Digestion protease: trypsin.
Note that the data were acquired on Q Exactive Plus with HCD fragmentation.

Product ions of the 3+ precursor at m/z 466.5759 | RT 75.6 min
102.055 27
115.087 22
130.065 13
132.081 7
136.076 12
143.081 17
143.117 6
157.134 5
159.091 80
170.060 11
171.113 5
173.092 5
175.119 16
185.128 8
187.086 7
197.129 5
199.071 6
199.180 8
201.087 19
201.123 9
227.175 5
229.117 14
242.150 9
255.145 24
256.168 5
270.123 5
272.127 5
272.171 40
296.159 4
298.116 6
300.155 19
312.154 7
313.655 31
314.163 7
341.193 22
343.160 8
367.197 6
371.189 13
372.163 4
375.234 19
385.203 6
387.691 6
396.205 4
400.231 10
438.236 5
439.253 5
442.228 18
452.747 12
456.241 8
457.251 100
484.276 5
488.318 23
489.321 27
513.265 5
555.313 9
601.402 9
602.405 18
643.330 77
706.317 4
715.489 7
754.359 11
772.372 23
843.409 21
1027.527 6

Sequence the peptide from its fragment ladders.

The 3+ precursor at m/z 466.5759 corresponds to a neutral mass of 1396.706 Da.

y ladder as read from the C-terminus, with water plus a proton (19.018) as the base:
y1 175.119: +156.101 = R
y2 272.171: +97.052 = P
y3 400.231: +128.060 = Q
y4 457.251: +57.020 = G
y5 643.330: +186.079 = W
y6 772.372: +129.042 = E
y7 843.409: +71.037 = A
y9 1027.527: +184.118 = tentatively A + L/I, order unknown
Delta (MH+ - last y): 370.19 = a gap that this step does not resolve

b series (read from the N-terminus; start 1.007, a proton):
b2 143.081: +142.074 = tentatively A + A
b3 242.150: +99.069 = V
b4 371.189: +129.039 = E
b5 442.228: +71.039 = A
b6 555.313: +113.085 = L/I

Partial sequence: <142.074>VEALAEWGQPR. Read L as L or I.

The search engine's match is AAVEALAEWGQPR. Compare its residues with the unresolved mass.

AA weighs 142.074, for the gap of 142.074.
The peptide's calculated mass is 1396.710 Da.

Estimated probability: 99%
Peak labels: y1 at 175.119, y2 at 272.171, y3 at 400.231, y4 at 457.251, y5 at 643.330, y6 at 772.372, y7 at 843.409, y9 at 1027.527, b2 at 143.081, b3 at 242.150, b4 at 371.189, b5 at 442.228, b6 at 555.313, y2-NH3 at 255.145, y5-NH3++ at 313.655, y6-H2O at 754.359, a2 at 115.087, int. AV-CO at 143.117, int. AL-CO at 157.134, int. AV at 171.113, int. EA-CO at 173.092, int. AL at 185.128, int. EA at 201.087, int. VE-CO at 201.123, int. VE at 229.117, int. ALA at 256.168, int. AVE at 300.155, immonium E at 102.055, immonium W at 159.091